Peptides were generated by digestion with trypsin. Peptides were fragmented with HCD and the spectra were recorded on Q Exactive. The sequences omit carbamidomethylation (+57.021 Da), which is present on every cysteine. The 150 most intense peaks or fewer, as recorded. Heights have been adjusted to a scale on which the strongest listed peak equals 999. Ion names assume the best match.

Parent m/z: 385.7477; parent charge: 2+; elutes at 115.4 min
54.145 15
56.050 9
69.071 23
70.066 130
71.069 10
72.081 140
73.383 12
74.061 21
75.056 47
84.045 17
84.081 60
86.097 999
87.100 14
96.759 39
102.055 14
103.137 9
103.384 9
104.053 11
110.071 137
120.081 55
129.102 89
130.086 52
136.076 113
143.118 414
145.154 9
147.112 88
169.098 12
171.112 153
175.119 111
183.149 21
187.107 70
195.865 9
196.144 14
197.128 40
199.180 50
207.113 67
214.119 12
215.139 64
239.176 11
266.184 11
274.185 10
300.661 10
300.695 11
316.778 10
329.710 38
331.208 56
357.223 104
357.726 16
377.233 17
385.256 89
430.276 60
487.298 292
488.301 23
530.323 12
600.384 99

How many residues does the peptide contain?
A total of 8 residues.

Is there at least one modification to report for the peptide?
None.

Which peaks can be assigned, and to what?
  72.081 immonium V
  86.097 immonium L/I
  87.100 immonium L/I 13C
  143.118 a2
  171.112 b2
  175.119 y1
  214.119 GVG internal
  266.184 b3-H2O
  274.185 y2
  300.695 y6^2+
  331.208 y3
  377.233 prec-NH3^2+
  430.276 y4
  487.298 y5
  488.301 y5 13C
  600.384 y6

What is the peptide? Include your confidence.
  GIIGVGVR | very high, 99%

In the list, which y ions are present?
y1, y2, y3, y4, y5 and y6.